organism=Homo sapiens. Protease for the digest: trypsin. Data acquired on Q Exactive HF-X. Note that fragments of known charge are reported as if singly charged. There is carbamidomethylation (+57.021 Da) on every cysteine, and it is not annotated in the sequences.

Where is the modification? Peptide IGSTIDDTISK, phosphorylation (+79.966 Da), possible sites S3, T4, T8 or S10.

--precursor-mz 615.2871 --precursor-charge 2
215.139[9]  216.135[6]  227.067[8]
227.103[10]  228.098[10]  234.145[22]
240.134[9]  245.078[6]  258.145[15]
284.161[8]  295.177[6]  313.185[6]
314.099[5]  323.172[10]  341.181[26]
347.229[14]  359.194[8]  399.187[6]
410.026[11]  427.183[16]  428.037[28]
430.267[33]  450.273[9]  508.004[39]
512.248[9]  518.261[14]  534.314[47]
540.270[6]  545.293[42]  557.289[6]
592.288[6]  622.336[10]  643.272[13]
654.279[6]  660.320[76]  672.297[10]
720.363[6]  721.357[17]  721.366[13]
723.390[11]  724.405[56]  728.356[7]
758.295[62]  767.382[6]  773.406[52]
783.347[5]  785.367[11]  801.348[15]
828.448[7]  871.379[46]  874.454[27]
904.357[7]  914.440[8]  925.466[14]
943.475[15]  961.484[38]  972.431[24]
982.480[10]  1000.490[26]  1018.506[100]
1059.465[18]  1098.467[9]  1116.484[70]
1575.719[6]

y2 at 234.145 and y3 at 347.229 can be matched with the modification on T8, but not with it on S10. Compatible with y5 at 643.272, y6 at 758.295 and y7 at 871.379: T8. Not compatible: T4. The ions y6 at 758.295, y7 at 871.379 and y8 at 972.431 fit T8 and not S3. The modified residue is T8: IGSTIDDT[+79.9663]ISK.

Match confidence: very likely
Ion assignments: 234.15 y2, 347.23 y3, 643.27 y5, 758.30 y6, 871.38 y7, 972.43 y8, 1059.47 y9, 1116.48 y10, 258.15 b3, 359.19 b4, 216.14 y2-18, 430.27 y4-98, 545.29 y5-98, 660.32 y6-98, 773.41 y7-98, 874.45 y8-98, 961.48 y9-98, 1018.51 y10-98, 1098.47 y10-18, 240.13 b3-18, 341.18 b4-18, 785.37 b8-98, 215.14 TI internal